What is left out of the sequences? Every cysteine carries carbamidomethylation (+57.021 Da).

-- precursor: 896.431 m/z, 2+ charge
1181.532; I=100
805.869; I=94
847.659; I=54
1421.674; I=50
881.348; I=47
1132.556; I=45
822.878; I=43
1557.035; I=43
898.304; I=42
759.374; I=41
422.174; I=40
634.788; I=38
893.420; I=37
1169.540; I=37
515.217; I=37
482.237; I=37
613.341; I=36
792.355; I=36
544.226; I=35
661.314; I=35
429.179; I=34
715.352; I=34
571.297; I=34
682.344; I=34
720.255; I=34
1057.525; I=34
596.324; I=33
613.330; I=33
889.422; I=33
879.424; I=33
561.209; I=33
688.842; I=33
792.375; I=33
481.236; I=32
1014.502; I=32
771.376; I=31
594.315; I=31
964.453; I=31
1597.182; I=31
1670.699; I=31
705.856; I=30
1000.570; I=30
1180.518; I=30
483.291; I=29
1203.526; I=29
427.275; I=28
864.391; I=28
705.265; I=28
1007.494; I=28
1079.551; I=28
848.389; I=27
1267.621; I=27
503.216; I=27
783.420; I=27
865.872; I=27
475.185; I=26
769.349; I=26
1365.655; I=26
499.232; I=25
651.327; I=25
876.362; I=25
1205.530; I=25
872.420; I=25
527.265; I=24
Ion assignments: 792.375 [y7], 893.420 [y8 +T], 964.453 [y9 +A], 1180.518 [y11 +SE], 1421.674 [y13 +QL], 1057.525 [b10], 759.374 [y14-NH3²⁺], 481.236 [b4-H2O], 594.315 [b5-H2O], 682.344 [b6-NH3]
Possible identities: {"EQLQLSEATGTCLGER": "90%"}
Modified residues: only the fixed ones; Elemental formula: C72H122N22O29S; Matched intensity: 16%; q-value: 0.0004; Species: Homo sapiens; Observed mass: 1790.847 Da

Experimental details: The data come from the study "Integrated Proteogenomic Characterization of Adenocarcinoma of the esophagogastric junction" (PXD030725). Origin (species): Homo sapiens. Sample conditions: material: esophagogastric junction tissue. The proteins were cleaved with trypsin. Mass spectrometer used: autoflex.